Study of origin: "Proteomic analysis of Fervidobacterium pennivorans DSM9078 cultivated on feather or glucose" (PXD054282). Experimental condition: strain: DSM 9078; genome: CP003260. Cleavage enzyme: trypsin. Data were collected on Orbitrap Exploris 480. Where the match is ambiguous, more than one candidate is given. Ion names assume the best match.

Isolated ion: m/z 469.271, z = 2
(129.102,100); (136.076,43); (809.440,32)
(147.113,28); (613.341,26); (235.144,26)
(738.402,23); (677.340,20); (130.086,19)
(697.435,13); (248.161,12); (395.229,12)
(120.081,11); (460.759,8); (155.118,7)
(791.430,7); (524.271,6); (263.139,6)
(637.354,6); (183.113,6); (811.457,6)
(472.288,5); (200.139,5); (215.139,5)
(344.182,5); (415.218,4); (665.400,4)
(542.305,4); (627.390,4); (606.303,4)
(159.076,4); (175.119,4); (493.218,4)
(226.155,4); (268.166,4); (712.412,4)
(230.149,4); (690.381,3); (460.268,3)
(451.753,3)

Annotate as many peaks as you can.
147.113 [y1], 248.161 [y2], 395.229 [y3], 524.271 [y4], 637.354 [y5], 738.402 [y6], 809.440 [y7], 200.139 [b2], 690.381 [b6], 791.430 [b7], 129.102 [y1-H2O], 130.086 [y1-NH3], 230.149 [y2-H2O], 183.113 [b2-NH3], 460.268 [precursor-H2O++], 460.759 [precursor-NH3++], 344.182 [internal TLE], 415.218 [internal ATLE], 120.081 [Imm-F]

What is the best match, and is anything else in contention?
KATLEFTK
Chance of being right: 99%
Runners-up: none

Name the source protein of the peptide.
Lon protease (lon, H9UA14), residues 581 to 588.

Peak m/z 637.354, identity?
That's y5 at m/z 637.354, in other words the last 5 residues (LEFTK), charge 1+.

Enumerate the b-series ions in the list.
b2, b6 and b7.

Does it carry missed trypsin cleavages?
1 left uncut: after K1.